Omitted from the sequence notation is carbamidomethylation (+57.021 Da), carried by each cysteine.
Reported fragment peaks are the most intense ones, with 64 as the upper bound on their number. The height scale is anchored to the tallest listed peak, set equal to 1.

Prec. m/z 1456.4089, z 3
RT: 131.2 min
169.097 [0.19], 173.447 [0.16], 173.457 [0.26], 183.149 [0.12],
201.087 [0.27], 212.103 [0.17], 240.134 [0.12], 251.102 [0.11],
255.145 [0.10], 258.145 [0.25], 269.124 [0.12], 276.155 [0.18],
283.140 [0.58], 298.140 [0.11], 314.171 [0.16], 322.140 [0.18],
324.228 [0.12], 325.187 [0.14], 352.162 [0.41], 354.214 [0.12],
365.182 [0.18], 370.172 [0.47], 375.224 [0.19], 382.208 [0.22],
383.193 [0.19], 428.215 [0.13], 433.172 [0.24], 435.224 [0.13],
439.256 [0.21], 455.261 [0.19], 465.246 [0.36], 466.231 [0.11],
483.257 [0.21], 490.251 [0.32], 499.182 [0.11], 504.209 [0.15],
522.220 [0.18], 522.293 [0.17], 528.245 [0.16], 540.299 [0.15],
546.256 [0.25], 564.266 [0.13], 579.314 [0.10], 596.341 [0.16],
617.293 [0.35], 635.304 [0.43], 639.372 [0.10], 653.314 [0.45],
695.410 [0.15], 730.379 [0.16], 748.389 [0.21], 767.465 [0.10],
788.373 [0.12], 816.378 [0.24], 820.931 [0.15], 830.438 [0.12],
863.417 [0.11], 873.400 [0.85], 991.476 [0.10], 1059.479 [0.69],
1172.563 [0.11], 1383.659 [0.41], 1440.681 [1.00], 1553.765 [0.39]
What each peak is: 276.16 y2 | 375.22 y3 | 490.25 y4 | 653.31 y5 | 816.38 y6 | 873.40 y7 | 1059.48 y8 | 1172.56 y9 | 1383.66 y11 | 1440.68 y12 | 1553.77 y13 | 201.09 b2 | 314.17 b3 | 564.27 b5 | 635.30 b6 | 748.39 b7 | 863.42 b8 | 991.48 b9 | 258.15 y2-H2O | 383.19 b4-H2O | 546.26 b5-H2O | 617.29 b6-H2O | 730.38 b7-H2O | 820.93 b15-H2O^2+ | 169.10 int(PA) | 212.10 int(PN) | 251.10 int(SY) | 269.12 int(GPN) | 283.14 int(PAN) | 298.14 int(EPA) | 322.14 int(SYA) | 324.23 int(PII) | 325.19 int(PNI) | 354.21 int(QKP) | 370.17 int(PANS) | 382.21 int(IGPN) | 428.22 int(AIDQ) | 435.22 int(AISY) | 439.26 int(PIID) | 483.26 int(PANSI) | 499.18 int(GYYD) | 596.34 int(PANSII) | 639.37 int(PIIDTV)
Best hit: EAISYAIDQKPIIDTVFLGAGEPANSIIGPNIWGYYDVEK, probability 90%
Mods: none
Molecular formula: C202H304N46O62
Calculated mass: 4366.2049 Da
Explained intensity: 75%
Backbone bonds with an ion: 18 of 39
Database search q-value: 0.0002
From protein: ABC transporter, substrate-binding protein, family 5 (oppA3, D5RBV3)
Location: 292-331
Neutral mass: 4366.205 Da
Order not fixed by the main ion series: E1-A2, S4-Y5, K10-I27, P30-N31, E39-K40

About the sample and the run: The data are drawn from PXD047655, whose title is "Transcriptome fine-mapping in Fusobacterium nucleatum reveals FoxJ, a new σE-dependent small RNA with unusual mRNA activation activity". Organism of origin: Fusobacterium nucleatum subsp. nucleatum ATCC 23726. Sample details: strain: ATCC 23726; material: cells; genome: NZ_CP028109.1. The enzyme used for digestion was trypsin. Spectra from Orbitrap Fusion, fragmentation method HCD.